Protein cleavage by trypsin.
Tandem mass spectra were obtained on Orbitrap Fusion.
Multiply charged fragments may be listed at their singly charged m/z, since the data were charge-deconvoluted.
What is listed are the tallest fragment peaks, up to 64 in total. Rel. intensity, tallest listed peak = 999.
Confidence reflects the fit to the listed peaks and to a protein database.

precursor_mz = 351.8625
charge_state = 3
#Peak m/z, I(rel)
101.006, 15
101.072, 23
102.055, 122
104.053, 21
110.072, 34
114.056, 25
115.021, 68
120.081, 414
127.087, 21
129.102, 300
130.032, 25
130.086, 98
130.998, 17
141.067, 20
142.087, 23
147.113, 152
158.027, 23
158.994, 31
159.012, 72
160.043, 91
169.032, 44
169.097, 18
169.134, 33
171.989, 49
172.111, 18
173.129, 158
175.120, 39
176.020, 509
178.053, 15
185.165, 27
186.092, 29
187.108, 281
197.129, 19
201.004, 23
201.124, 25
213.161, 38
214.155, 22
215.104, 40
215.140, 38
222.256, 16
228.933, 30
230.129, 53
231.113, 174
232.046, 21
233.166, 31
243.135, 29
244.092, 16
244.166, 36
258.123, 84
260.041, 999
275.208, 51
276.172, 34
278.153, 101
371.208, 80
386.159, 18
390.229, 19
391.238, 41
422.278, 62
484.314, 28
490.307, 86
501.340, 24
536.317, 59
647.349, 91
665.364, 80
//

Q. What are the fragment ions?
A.
147.113 → y1
275.208 → y2
422.278 → y3
536.317 → y4
665.364 → y5
129.102 → y1-H2O
130.086 → y1-NH3
647.349 → y5-H2O
258.123 → b2-H2O
371.208 → b3-H2O
101.072 → a1
102.055 → immonium E
120.081 → immonium F

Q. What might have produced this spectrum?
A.
1. QFIENFKK - 99%

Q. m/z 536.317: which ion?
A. That's y4 at m/z 536.317, in other words the last 4 residues (NFKK), charge 1+.

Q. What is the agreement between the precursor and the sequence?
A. By calculation the m/z is 351.8624, which means an error of +0.2 ppm.

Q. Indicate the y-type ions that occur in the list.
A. y1, y2, y3, y4 and y5.

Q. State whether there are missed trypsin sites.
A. Cleavage did not occur after K7; the total is 1.